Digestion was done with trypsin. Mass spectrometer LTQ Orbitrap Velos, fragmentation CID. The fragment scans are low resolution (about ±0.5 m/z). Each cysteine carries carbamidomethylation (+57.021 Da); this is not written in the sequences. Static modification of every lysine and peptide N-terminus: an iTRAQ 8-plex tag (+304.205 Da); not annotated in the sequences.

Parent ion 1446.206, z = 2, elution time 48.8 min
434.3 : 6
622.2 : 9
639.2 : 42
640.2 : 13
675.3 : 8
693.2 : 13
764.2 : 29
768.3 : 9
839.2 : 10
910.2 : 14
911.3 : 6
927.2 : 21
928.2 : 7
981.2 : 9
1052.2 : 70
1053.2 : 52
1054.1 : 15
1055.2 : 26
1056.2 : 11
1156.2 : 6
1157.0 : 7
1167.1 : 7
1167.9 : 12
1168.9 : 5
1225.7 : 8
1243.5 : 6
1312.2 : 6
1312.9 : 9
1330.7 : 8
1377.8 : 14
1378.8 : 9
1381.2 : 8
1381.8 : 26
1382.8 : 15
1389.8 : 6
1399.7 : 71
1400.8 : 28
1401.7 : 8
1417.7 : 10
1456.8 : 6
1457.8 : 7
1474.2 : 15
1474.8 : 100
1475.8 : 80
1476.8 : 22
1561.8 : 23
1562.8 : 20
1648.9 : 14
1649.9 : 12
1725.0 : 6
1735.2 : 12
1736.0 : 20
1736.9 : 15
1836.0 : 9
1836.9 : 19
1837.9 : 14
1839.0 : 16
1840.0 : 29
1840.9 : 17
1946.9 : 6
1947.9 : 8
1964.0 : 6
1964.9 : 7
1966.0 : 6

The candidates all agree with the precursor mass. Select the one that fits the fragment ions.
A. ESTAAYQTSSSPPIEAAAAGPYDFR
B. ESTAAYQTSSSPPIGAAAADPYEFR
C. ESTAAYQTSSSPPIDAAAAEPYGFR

C, namely ESTAAYQTSSSPPIDAAAAEPYGFR.

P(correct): 0.99
Peak labels:
| m/z | ion |
|---|---|
| 434.3 | b(1) |
| 622.2 | b(3) or y(5)-NH3 |
| 639.2 | y(5) |
| 640.2 | y(5) iso1 |
| 675.3 | b(4)-H2O |
| 693.2 | b(4) |
| 764.2 | b(5) |
| 768.3 | y(6) |
| 839.2 | y(7) |
| 910.2 | y(18)-H2O^2 or y(8) |
| 1052.2 | y(10) |
| 1053.2 | y(10) iso1 |
| 1225.7 | b(9)-H2O |
| 1243.5 | b(9) |
| 1330.7 | b(10) |
| 1377.8 | y(13) |
| 1378.8 | y(13) iso1 |
| 1389.8 | a(11) |
| 1399.7 | b(11)-H2O |
| 1417.7 | b(11) |
| 1456.8 | y(14)-H2O |
| 1457.8 | y(14)-NH3 |
| 1474.8 | y(14) |
| 1475.8 | y(14) iso1 |
| 1561.8 | y(15) |
| 1562.8 | y(15) iso1 |
| 1648.9 | y(16) |
| 1649.9 | y(16) iso1 |
| 1725.0 | b(14) |
| 1736.0 | y(17) |
| 1736.9 | y(17) iso1 |
| 1836.9 | y(18) |
| 1837.9 | y(18) iso1 |
| 1840.0 | b(15) |
| 1840.9 | b(15) iso1 |
| 1946.9 | y(19)-H2O |
| 1947.9 | y(19)-NH3 |
| 1964.0 | b(17)-H2O |